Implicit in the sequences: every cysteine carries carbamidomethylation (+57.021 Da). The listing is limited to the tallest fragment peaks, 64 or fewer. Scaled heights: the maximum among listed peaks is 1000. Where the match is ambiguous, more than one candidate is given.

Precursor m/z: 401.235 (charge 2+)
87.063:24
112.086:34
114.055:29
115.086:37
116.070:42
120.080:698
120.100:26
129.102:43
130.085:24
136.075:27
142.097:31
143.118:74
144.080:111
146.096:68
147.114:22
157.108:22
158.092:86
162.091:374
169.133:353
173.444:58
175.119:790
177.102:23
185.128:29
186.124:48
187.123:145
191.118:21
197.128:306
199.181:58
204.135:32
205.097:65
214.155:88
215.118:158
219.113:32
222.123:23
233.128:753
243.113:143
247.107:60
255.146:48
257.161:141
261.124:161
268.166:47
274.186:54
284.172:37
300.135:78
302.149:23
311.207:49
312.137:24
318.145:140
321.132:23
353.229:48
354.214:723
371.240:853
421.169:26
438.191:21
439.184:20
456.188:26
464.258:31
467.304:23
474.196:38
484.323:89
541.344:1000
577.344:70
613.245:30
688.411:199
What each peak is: 541.344 y5, 371.240 y3, 175.119 y1, 233.128 a2, 354.214 y3-NH3, 120.080 immonium F, 169.133 int(PV-CO), 197.128 int(PV), 688.411 y6, 261.124 b2, 243.113 b2-H2O, 257.161 y2-NH3, 318.145 b3, 484.323 y4, 158.092 y1-NH3, 300.135 b3-H2O, 205.097 int(FG), 274.186 y2, 353.229 y3-H2O, 268.166 int(GIP), 112.086 immonium R-NH3, 114.055 b1, 177.102 int(FG-CO), 157.108 y1-H2O
Match: (ac)-AFGIPVR
Reliability: fairly confident, 90%
Modified residues: acetylation on the N-terminus
Formula: C38H60N10O9
Backbone bonds with an ion: 6 of 6
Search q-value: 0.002
Source protein: Cyclin-dependent kinase 5 (Cdk5, P49615)
Position in protein: 150-156
Species: Mus musculus
Measured neutral mass: 800.455 Da

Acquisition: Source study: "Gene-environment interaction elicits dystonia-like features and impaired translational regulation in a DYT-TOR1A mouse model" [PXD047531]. The biological source of the sample is Mus musculus. The sample: material: cerebral cortex; treatment: naive (no nerve injury); fraction: 5. The digest was prepared with trypsin. Which instrument and fragmentation? Orbitrap Fusion and HCD.